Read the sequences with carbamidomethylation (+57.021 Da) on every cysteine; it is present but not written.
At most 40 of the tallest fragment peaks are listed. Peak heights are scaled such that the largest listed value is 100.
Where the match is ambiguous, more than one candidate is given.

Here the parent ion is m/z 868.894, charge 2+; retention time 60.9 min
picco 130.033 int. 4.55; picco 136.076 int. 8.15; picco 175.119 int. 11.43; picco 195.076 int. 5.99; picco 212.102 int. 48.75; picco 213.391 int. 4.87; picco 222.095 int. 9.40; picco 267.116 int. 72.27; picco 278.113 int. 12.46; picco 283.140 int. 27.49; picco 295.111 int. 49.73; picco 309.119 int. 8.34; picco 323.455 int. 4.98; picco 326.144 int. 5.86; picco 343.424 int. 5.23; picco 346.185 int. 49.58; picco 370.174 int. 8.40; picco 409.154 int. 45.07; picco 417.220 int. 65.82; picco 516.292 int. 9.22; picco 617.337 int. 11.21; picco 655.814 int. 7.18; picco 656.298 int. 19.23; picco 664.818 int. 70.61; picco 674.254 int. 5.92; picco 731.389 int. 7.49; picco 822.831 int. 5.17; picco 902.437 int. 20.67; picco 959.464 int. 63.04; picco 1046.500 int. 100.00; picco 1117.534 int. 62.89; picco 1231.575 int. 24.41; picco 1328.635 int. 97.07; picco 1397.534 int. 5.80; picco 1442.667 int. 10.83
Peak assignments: 175.119 -> y1 +R; 346.185 -> y3 +GN; 417.220 -> y4 +A; 516.292 -> y5 +V; 617.337 -> y6 +T; 902.437 -> y9 +GNN; 959.464 -> y10 +G; 1046.500 -> y11 +S; 1117.534 -> y12 +A; 1231.575 -> y13 +N; 1328.635 -> y14 +P; 664.818 -> y14^2+; 1442.667 -> y15 +N; 295.111 -> b2 +MY; 409.154 -> b3 +N; 655.814 -> y14-H2O^2+; 656.298 -> y14-NH3^2+; 674.254 -> b6-NH3; 267.116 -> a2; 212.102 -> int. NP; 278.113 -> int. YN; 283.140 -> int. PNA; 326.144 -> int. NPN; 370.174 -> int. PNAS; 136.076 -> imm(Y)
First choice: MYNPNASGGNNTVAGNR - 0.99
Calculated monoisotopic mass: 1735.7696 Da | Cleavages seen: 12 of 16

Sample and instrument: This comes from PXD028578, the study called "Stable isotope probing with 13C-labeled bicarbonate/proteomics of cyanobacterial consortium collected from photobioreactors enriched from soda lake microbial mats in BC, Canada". Sample source (organism): Phormidium sp. OSCR. The sample: material: cell pellet; treatment: 13C-bicarbonate (2% 13C); setting: stirred photobioreactor, 16:8 h light:dark. Enzymatic digestion was performed using trypsin. Instrument used: Q Exactive. Fragmentation used: HCD.